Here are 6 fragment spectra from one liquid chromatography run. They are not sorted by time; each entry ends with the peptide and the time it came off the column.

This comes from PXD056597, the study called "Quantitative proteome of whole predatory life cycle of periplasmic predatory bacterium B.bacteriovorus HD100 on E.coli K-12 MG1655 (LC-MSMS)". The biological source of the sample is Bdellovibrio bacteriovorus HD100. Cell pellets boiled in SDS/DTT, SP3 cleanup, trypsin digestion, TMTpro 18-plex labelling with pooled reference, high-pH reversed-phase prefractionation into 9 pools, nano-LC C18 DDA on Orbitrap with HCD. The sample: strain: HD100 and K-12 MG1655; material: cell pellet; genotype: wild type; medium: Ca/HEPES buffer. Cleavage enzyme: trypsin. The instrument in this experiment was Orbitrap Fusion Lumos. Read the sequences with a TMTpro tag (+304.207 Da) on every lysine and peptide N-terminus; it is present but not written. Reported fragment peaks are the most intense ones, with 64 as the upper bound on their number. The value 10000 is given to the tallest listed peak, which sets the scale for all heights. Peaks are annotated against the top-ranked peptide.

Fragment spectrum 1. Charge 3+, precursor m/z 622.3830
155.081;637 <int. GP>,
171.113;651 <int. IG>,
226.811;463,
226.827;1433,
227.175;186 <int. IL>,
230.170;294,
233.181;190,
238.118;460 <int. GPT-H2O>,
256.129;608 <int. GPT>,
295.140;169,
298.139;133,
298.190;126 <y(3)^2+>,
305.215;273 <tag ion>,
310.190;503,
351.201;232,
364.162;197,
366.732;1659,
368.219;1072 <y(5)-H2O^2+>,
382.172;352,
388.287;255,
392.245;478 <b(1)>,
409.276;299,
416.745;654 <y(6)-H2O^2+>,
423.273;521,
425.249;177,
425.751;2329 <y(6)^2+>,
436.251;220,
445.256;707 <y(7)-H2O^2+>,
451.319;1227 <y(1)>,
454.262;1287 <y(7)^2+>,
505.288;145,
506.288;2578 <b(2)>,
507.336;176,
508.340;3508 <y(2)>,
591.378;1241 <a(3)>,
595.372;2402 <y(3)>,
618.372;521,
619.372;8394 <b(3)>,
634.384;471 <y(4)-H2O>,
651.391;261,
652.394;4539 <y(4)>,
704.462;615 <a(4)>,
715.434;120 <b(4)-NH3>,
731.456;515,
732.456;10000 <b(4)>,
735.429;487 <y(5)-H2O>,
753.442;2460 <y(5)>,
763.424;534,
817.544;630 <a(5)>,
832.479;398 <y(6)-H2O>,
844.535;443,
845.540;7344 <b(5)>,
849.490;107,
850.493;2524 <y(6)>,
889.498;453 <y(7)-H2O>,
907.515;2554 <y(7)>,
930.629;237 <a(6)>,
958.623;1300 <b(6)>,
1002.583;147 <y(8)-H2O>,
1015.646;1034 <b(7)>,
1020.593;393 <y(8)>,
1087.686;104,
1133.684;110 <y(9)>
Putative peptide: SNILLIGPTGSGK (0.99)
RT: 74.6 min

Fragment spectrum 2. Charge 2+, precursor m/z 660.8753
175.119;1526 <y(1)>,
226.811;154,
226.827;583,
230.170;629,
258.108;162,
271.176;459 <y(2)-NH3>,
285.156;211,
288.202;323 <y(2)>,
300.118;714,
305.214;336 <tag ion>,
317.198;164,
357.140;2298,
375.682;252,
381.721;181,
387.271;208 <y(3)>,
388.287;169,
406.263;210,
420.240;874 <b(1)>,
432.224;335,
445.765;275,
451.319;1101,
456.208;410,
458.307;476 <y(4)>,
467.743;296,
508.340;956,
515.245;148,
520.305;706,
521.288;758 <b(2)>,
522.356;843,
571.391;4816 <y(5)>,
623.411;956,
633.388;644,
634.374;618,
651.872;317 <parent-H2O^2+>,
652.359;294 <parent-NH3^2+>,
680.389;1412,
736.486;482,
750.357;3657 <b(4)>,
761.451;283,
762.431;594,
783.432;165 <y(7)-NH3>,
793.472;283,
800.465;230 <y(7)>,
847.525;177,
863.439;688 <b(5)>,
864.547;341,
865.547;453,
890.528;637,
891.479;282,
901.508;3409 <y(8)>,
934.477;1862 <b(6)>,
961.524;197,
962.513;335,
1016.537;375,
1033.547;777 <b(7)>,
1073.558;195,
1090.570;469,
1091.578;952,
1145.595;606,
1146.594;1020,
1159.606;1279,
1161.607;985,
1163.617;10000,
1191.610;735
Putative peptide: DTNDIAVLR (0.99)
RT: 56.0 min

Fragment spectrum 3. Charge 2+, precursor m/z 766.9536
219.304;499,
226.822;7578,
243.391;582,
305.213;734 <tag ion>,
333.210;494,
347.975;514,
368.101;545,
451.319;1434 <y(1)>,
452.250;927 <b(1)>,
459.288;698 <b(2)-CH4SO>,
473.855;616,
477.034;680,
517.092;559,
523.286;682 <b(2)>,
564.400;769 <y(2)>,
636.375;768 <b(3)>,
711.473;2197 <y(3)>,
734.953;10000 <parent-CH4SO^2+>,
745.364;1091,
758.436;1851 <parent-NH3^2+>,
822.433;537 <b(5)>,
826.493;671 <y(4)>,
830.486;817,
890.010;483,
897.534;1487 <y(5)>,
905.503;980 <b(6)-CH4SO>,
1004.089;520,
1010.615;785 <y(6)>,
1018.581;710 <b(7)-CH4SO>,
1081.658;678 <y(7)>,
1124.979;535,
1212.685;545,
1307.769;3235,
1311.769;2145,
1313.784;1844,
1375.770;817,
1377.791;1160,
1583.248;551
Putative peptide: M[+15.9949]AIADFLK (0.99)
RT: 79.6 min

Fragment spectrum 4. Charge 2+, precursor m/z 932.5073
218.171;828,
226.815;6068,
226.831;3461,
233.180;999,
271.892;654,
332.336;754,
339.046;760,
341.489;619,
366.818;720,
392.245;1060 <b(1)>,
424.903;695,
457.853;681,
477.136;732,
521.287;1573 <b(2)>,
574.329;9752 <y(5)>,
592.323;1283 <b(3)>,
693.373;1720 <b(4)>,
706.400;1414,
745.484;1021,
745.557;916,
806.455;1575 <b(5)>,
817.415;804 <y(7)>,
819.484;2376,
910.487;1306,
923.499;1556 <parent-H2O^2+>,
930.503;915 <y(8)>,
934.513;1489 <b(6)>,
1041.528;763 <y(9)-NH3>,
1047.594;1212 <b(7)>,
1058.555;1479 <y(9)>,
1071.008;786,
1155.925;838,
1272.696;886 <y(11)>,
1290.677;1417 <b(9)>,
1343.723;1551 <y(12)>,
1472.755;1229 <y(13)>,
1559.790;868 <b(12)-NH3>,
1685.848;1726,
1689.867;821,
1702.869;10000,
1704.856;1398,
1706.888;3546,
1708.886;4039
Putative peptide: SEATIQLQDGTQIR (0.99)
RT: 55.4 min

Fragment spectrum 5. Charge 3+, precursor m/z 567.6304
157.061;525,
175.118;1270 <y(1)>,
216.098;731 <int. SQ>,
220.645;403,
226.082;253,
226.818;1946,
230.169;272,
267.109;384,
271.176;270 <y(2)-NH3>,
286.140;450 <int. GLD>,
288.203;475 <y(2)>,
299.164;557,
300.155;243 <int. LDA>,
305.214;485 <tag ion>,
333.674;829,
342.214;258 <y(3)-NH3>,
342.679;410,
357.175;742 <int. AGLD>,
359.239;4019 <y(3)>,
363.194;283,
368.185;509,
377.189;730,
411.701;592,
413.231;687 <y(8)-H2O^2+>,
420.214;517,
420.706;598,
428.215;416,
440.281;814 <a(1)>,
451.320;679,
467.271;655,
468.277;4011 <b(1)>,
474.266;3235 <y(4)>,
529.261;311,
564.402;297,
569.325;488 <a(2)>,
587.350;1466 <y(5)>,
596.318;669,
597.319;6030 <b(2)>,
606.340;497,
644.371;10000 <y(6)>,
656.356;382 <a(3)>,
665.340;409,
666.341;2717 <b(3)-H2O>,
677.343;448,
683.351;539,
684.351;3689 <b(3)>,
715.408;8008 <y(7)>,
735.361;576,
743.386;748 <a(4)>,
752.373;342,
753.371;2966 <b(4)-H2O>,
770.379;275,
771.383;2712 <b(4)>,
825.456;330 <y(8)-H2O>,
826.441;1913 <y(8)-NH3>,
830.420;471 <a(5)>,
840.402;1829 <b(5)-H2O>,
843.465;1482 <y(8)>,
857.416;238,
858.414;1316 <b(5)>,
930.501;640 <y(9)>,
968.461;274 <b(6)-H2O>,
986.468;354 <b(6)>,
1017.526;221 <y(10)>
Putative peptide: YESSSQAGLDAIR (0.99)
RT: 53.1 min

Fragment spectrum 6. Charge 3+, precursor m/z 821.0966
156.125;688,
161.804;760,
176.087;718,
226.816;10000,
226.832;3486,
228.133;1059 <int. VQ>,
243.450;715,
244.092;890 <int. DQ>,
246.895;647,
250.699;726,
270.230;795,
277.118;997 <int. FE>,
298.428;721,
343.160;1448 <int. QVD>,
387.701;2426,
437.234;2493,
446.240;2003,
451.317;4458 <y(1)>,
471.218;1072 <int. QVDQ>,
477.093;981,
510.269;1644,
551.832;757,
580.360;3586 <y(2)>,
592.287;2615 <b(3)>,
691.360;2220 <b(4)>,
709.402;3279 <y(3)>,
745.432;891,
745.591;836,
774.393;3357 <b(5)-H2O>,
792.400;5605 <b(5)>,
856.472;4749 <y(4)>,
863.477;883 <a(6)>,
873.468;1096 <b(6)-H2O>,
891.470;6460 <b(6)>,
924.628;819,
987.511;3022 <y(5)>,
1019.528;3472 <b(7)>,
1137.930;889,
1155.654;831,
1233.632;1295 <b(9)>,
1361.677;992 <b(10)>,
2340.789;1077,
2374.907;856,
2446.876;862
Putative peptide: GDDVTVQVDQIMFEEK (0.99)
RT: 83.1 min